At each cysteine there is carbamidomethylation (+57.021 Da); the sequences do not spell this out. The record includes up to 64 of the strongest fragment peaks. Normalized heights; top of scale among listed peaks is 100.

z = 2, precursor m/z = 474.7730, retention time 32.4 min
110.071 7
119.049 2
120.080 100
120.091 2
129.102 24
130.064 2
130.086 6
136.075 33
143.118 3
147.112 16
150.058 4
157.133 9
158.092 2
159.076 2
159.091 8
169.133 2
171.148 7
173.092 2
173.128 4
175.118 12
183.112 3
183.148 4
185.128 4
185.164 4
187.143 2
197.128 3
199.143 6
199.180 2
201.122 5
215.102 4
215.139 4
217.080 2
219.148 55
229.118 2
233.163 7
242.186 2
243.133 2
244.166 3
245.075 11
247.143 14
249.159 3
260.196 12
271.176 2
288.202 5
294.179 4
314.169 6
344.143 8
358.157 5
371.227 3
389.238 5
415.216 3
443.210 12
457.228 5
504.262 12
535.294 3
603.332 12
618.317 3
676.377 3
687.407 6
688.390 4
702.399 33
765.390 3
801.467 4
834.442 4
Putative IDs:
#1 FVVVDELK	99%
Formula: C45H73N9O13; Calculated monoisotopic mass: 947.5328 Da; Precursor mass error: -1.4 ppm; Intensity explained: 68%; Backbone bonds with an ion: 7 of 7; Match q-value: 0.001; Observed mass: 947.531 Da; Residues the ladder does not order: none
Fragment assignments: 120.080 [immonium F]; 219.148 [a2+]; 702.399 [y6+]; 129.102 [y1-H2O+]; 147.112 [y1+]; 247.143 [b2+]; 260.196 [y2+]; 504.262 [y4+]; 443.210 [internal-VVDE]; 603.332 [y5+]; 245.075 [internal-DE]; 344.143 [internal-VDE]; 171.148 [internal-VV-CO]; 130.086 [y1-NH3+]; 199.143 [internal-VV]; 314.169 [internal-VVD]; 358.157 [internal-DEL]; 389.238 [y3+]; 457.228 [internal-VDEL]; 215.139 [internal-EL-CO]; 801.467 [y7+]; 215.102 [internal-VD]; 371.227 [y3-H2O+]; 243.133 [internal-EL]; 217.080 [internal-DE-CO]; 242.186 [y2-H2O+]

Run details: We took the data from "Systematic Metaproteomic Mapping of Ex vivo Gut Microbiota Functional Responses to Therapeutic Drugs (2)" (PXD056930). The sample: organism: human gut metagenome; material: feces (ex vivo cultured gut microbiota). The sample was digested using trypsin. Spectra were recorded on Orbitrap Exploris 480 using HCD fragmentation.